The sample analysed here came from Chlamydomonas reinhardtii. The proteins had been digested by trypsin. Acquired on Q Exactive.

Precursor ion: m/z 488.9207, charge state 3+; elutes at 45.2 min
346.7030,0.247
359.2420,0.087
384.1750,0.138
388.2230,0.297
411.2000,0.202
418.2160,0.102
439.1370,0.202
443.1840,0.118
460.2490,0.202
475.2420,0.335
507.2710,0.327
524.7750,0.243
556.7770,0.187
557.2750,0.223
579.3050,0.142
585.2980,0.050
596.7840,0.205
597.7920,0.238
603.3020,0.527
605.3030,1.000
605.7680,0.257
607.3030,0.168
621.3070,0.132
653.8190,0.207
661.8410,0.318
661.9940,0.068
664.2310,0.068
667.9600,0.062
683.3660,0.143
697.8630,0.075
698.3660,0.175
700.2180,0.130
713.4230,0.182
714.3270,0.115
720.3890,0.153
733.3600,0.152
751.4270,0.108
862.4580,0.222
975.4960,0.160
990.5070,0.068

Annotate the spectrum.
418.2160 [y_3], 475.2420 [y_4], 556.7770 [y_9 2+], 557.2750 [y_9 2+ iso1], 596.7840 [y_10-NH3 2+], 603.3020 [y_5], 605.3030 [y_10 2+], 607.3030 [internal-PHMLQ], 621.3070 [b_6], 661.8410 [y_11 2+], 714.3270 [y_6-NH3], 862.4580 [b_8], 975.4960 [y_8], 990.5070 [b_9]

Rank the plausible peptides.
{"AALPHMLQQGWGR": 0.99}

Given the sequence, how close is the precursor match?
m/z (calc) = 488.9225; error = -3.6 ppm.